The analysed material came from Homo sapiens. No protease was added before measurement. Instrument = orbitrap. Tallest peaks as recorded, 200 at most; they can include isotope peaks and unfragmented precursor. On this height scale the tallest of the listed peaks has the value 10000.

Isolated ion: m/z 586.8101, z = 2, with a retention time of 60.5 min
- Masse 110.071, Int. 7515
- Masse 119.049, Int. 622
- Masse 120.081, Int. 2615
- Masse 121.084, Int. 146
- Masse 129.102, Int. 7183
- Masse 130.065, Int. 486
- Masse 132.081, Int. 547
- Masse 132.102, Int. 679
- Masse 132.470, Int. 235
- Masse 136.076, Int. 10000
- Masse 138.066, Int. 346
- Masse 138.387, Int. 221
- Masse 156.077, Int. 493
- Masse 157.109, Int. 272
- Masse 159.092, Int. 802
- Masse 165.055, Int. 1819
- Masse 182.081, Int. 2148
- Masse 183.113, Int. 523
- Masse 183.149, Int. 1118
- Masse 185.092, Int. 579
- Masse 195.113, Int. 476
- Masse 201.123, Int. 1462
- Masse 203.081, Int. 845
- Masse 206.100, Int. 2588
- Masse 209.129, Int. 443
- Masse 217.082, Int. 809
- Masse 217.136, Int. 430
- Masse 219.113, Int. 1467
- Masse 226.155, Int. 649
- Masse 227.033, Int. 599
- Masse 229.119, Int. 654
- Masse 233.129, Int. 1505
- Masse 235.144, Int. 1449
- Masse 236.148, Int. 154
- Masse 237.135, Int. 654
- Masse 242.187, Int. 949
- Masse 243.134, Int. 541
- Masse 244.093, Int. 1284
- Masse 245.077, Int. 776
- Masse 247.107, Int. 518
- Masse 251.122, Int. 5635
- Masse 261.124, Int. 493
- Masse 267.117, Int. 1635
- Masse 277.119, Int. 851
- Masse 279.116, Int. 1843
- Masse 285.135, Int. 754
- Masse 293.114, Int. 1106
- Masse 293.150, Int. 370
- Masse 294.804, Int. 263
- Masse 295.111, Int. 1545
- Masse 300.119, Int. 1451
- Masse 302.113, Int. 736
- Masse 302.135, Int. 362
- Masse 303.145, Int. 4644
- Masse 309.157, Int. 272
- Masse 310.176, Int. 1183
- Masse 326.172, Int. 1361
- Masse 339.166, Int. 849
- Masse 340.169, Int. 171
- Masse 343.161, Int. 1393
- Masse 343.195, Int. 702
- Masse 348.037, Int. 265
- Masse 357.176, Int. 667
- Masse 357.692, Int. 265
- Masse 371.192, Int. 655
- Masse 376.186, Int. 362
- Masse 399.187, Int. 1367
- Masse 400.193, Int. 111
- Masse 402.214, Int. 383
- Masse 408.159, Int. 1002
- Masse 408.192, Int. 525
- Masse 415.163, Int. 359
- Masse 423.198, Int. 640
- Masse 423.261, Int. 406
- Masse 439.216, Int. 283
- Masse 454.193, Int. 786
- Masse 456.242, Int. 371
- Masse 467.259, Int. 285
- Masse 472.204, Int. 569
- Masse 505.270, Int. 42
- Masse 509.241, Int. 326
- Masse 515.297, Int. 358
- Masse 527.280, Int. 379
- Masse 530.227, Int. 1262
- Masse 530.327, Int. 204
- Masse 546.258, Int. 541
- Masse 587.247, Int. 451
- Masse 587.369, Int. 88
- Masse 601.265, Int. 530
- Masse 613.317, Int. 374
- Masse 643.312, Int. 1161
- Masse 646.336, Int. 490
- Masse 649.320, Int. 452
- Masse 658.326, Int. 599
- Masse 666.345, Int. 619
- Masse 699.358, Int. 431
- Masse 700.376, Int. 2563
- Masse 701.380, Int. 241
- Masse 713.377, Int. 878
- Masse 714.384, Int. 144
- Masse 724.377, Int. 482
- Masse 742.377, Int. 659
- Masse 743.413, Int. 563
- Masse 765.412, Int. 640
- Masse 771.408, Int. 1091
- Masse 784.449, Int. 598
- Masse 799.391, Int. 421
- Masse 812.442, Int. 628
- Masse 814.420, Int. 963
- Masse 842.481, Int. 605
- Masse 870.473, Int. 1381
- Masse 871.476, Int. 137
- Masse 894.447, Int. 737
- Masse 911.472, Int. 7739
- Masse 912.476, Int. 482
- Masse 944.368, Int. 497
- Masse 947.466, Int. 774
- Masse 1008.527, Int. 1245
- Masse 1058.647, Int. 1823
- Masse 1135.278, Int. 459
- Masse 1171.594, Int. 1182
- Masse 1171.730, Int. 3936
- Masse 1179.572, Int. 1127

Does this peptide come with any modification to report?
Nope.

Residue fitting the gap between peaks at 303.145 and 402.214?
The spacing of 99.069 matches valine (V), whose residue mass is 99.068.

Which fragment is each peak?
y2+ +HF 303.145, y3+ +V 402.214, y4+ +L 515.297, y5+ +M 646.336, y8+ +SDV 947.466, b2+ +KP 226.155, b5+ +SDV 527.280, b6+ +M 658.326, b7+ +L 771.408, b8+ +V 870.473, y2-H2O+ 285.135, b2-NH3+ 209.129, a7+ 743.413, a8+ 842.481, imm. H 110.071, imm. F 120.081, imm. F iso1 121.084, b8+ iso1 871.476

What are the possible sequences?
KPSDVMLVHF
Conf.: near certain

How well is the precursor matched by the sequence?
Using the theoretical m/z of 586.8103, one obtains an error of -0.3 ppm.

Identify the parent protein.
Ataxin-2-like protein (ATXN2L, Q8WWM7), residues 186 to 195.

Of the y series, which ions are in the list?
y2, y3, y4, y5 and y8.